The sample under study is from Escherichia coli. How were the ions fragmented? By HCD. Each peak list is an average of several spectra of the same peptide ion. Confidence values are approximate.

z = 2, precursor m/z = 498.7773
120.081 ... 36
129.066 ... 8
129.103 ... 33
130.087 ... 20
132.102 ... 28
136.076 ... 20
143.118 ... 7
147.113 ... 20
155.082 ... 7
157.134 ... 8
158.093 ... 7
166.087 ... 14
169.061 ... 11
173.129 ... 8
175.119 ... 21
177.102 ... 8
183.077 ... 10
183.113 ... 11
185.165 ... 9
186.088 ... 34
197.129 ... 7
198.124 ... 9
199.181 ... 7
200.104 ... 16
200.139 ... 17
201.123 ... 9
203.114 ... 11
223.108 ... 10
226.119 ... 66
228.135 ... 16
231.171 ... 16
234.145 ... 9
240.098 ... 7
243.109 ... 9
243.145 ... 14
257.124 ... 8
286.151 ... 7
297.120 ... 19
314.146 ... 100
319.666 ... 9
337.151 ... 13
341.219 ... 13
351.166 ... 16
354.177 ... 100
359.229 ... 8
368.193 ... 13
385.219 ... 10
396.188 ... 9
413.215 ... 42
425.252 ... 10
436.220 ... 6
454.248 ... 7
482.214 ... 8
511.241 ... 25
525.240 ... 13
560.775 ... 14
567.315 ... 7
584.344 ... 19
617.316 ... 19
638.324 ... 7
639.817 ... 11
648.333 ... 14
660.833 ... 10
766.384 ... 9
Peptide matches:
1) ANQVPQQVL - confident
Calculated monoisotopic mass: 995.5400 Da
Backbone bonds with an ion: 6 of 8
Marked peaks:
PQQ internal 354.177
b3 314.146
b4 413.215
b2 186.088
y1 132.102
b3-NH3 297.120
y5 584.344
y2 231.171
y3-H2O 341.219
b2-NH3 169.061
a4 385.219
b4-NH3 396.188
b7 766.384
y3 359.229
y5-NH3 567.315
a3 286.151
b6 638.324
a2 158.093